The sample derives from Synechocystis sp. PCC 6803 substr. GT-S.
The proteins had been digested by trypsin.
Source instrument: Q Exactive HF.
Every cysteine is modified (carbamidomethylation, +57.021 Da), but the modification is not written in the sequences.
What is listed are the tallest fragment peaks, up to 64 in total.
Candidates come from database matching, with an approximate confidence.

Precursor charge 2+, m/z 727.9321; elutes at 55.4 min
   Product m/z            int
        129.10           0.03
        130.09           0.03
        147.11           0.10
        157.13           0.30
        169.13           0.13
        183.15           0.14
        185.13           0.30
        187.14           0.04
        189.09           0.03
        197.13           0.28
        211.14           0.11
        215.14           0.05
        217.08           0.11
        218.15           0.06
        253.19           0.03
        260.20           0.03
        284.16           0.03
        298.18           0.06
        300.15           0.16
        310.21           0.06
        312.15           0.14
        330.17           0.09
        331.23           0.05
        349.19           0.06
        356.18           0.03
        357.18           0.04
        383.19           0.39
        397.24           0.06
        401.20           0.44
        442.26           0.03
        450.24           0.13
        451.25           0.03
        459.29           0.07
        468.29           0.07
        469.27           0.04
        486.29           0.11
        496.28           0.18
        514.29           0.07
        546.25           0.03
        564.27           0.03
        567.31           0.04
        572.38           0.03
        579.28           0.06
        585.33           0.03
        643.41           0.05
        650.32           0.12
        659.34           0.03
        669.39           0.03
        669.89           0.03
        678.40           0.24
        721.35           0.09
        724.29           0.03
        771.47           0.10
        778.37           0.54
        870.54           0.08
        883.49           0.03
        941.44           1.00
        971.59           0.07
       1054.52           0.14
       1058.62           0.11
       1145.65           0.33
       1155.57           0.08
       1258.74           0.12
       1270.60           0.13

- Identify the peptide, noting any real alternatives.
  VPISSTVQAIQAIK
Confidence: near certain, 99%

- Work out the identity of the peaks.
  y1 = 147.11; y2 = 260.20; y3 = 331.23; y4 = 459.29; y5 = 572.38; y6 = 643.41; y7 = 771.47; y8 = 870.54; y9 = 971.59; y9 2+ = 486.29; y10 = 1058.62; y11 = 1145.65; y12 = 1258.74; y13 2+ = 678.40; b2 = 197.13; b3 = 310.21; b4 = 397.24; b6 = 585.33; b9 = 883.49; y1-H2O = 129.10; y1-NH3 = 130.09; y13-H2O 2+ = 669.39; y13-NH3 2+ = 669.89; b6-H2O = 567.31; a2 = 169.13; int(PIS) = 298.18

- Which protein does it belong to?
  Allophycocyanin beta chain (apcB, Q01952), residues 121 to 134.

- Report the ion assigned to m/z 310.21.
  At m/z 310.21 the ion is b3, which denotes the first 3 residues (VPI), charge 1+.